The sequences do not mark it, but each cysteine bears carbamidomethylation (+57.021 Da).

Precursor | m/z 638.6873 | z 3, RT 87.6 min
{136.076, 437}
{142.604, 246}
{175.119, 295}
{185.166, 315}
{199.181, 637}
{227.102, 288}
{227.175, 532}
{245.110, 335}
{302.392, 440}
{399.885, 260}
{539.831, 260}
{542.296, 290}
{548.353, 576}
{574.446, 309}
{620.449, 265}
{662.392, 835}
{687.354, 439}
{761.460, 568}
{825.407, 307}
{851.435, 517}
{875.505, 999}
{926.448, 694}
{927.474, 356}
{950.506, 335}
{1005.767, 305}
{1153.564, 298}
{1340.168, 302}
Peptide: [+42.0106]-TELRPGETLNVNFLLR 80%
Labelled peaks:
m/z 875.51: y7
m/z 662.39: y5
m/z 926.45: b8
m/z 199.18: int LL-CO
m/z 548.35: y4
m/z 761.46: y6
m/z 227.18: int LL
m/z 245.11: a2
m/z 825.41: b7
m/z 1153.56: b10
m/z 175.12: y1
m/z 542.30: b4

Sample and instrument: Material from Homo sapiens was analysed. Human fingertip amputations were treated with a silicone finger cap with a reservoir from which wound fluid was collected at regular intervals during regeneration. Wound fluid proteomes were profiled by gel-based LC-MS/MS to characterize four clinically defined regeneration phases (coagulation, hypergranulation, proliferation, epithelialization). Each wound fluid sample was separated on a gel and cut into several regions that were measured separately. Experimental condition: material: wound fluid; clinical group: fingertip amputation wound; treatment: silicone finger cap. The enzyme used for digestion was trypsin. The experiment used Q Exactive HF as its mass spectrometer.